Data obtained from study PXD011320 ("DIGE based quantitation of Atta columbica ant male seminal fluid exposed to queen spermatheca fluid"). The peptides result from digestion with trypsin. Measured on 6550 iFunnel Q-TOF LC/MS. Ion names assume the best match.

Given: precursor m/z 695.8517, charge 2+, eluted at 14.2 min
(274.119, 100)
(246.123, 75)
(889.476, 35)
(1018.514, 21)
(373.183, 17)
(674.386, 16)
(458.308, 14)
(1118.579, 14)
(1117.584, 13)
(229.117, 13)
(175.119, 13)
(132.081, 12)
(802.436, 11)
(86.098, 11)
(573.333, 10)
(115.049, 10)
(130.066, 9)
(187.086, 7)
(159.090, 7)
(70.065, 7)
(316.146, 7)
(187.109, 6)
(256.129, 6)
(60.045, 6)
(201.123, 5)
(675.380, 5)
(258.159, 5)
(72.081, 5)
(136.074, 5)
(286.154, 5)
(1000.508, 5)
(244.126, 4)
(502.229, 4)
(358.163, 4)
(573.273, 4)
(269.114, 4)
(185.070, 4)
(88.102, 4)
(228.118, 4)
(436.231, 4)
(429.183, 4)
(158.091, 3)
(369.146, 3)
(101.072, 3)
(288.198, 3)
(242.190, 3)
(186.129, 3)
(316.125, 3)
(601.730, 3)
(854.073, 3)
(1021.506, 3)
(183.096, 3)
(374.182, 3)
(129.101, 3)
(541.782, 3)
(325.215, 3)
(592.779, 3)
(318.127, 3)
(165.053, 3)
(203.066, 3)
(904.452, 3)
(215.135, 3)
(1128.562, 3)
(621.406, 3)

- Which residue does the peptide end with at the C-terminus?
  Arginine, i.e. R.

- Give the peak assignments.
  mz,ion
175.119,y1 +R
288.198,y2 +I
458.308,y4 +GI
573.333,y5 +D
674.386,y6 +T
802.436,y7 +Q
889.476,y8 +S
1018.514,y9 +E
1117.584,y10 +V
274.119,b2 +SW
373.183,b3 +V
502.229,b4 +E
158.091,y1-NH3
436.231,y8-H2O++
1000.508,y9-H2O
60.045,a1
246.123,a2
201.123,int VE-CO
229.117,int VE
258.159,int WV-CO
286.154,int WV
72.081,Imm-V
86.098,Imm-L/I
101.072,Imm-Q
159.090,Imm-W
1118.579,y10 isotope

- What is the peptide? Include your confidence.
  SWVESQTDGIIR [very high, 99%]

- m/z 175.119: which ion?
  Peak at m/z 175.119, assigned y1: the last residue (R), charge 1+.